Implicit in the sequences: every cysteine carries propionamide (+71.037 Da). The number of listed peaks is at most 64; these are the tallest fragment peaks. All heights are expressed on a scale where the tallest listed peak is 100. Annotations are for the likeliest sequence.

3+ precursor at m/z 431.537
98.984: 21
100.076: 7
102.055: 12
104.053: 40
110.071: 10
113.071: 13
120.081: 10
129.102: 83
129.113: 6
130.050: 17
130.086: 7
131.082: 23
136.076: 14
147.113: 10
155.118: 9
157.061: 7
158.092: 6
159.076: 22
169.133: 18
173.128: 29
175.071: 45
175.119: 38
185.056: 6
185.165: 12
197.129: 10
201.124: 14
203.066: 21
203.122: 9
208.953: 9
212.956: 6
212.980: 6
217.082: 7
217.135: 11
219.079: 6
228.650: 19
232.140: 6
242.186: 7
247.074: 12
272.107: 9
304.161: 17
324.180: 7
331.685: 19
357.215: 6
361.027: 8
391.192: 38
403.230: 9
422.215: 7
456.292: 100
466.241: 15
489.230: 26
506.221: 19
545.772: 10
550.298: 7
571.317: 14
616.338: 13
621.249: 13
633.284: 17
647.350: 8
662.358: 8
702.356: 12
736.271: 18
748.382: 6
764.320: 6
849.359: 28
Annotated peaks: 102.055 [immonium E], 129.113 [immonium R], 158.092 [y1-NH3], 175.071 [a2], 175.119 [y1], 185.056 [b2-H2O], 203.066 [b2], 304.161 [y2], 357.215 [int. KLD], 391.192 [y3], 489.230 [y8++], 506.221 [y4], 545.772 [y9++], 621.249 [y5], 736.271 [y6], 849.359 [y7]
Plausible peptides:
#1 DSIKLDDDSER (prob. 99%)
Modifications: none | Chemical formula: C51H85N15O24 | Theoretical neutral mass: 1291.5892 Da | Matched intensity: 30% | Bond coverage: 9 of 10 | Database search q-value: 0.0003 | Order not shown by the fragments: D1-S2

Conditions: Sample: Bos taurus. Sample details: strain: German Holstein; material: kidney cortex and medulla; medium: total mixed ration, 15% crude protein. Proteins were proteolysed with trypsin. Spectra from Q Exactive HF.